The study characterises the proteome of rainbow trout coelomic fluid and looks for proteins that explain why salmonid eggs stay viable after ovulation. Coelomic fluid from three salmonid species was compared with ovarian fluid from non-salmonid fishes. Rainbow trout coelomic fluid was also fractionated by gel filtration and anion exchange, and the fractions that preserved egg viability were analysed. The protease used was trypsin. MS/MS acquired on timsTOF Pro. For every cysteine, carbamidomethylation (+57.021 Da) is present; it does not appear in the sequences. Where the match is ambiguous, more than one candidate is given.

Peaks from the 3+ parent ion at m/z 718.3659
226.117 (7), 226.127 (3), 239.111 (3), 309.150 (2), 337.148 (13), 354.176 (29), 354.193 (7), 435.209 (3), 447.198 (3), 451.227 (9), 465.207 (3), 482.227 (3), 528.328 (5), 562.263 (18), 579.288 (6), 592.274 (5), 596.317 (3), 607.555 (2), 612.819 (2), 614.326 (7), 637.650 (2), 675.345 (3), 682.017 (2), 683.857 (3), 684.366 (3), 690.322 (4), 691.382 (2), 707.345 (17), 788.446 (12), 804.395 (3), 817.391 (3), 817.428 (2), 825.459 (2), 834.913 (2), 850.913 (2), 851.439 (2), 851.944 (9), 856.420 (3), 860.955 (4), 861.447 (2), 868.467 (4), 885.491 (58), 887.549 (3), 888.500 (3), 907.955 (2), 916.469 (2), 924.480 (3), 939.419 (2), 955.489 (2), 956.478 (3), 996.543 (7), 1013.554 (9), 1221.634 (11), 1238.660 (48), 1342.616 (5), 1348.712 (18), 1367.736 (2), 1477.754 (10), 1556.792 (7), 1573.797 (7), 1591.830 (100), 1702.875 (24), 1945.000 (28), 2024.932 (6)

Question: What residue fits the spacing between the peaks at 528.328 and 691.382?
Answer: Taking the difference yields 163.054, in agreement with tyrosine (Y), residue mass 163.063.

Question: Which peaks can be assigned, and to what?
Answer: y4 (528.328), y5 (691.382), y6 (788.446), y7 (885.491), y8 (1013.554), y10 (1238.660), y11++ (683.857), y13 (1591.830), y15++ (924.480), y16 (1945.000), b5 (562.263), y7-NH3 (868.467), y8-NH3 (996.543), y10-NH3 (1221.634), y11-NH3++ (675.345), y12-NH3 (1477.754), y14-NH3 (1702.875), y14-NH3++ (851.944), internal-PQ (226.117), internal-PQQ (354.176), internal-PPQQ (451.227), internal-PQQPQ (579.288), internal-PPYQK (614.326), internal-PQQPQQ (707.345)

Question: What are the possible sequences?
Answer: (pyro)-QPPQQPQQPQQPPYQKPR
Confidence in the match: firm